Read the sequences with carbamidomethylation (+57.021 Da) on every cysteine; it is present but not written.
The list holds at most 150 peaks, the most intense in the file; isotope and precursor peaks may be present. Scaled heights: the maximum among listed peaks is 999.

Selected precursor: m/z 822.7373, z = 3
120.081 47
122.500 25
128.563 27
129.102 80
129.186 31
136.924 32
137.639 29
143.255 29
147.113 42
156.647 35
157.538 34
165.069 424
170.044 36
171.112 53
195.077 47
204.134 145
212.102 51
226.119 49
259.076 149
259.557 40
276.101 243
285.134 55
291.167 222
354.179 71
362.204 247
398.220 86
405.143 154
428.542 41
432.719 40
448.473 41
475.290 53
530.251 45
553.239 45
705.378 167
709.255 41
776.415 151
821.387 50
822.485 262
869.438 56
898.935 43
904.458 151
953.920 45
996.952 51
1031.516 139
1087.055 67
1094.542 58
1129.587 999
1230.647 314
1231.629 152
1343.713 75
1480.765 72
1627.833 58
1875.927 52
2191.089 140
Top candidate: M[+15.9949]QEGTYIFHLTPQQATEIASGK
Confidence: 99%
Lower-ranked matches: n/a
Modified residues: oxidation on M1 | Chemical formula: C108H168N28O36S | Explained intensity: 65% | Bond coverage: 14 of 21 | Protein: E3 SUMO-protein ligase PIAS2 isoform X1 (LOC113505171, A0A7E5WS08) | Residues: 174-195 | Neutral mass: 2465.190 Da
Assignments:
- imm. F, 120.08
- y_1-H2O, 129.10
- y_1, 147.11
- y_2, 204.13
- b_2-CH4SO, 212.10
- internal PQ, 226.12
- b_2-NH3, 259.08
- b_2, 276.10
- internal FH, 285.13
- y_3, 291.17
- internal PQQ, 354.18
- y_4, 362.20
- internal IFH, 398.22
- b_3, 405.14
- y_5, 475.29
- b_9-H2O 2+, 553.24
- y_7, 705.38
- b_6-NH3, 709.26
- y_8, 776.42
- y_20-H2O 2+, 1087.06
- y_11, 1129.59
- y_12, 1230.65
- y_13, 1343.71
- y_14, 1480.77
- y_15, 1627.83
- y_20, 2191.09

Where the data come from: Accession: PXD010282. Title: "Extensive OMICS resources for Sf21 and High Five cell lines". Species in the dataset: Spodoptera frugiperda and Trichoplusia ni. Experimental condition: strain: High Five; material: cells; extract: tryptic peptides, high pH reversed-phase prefractionated; method: MaxQuant Andromeda peak list, HCD FTMS. Digestion was done with trypsin. Charge deconvolution was applied to those fragments whose charge was readable.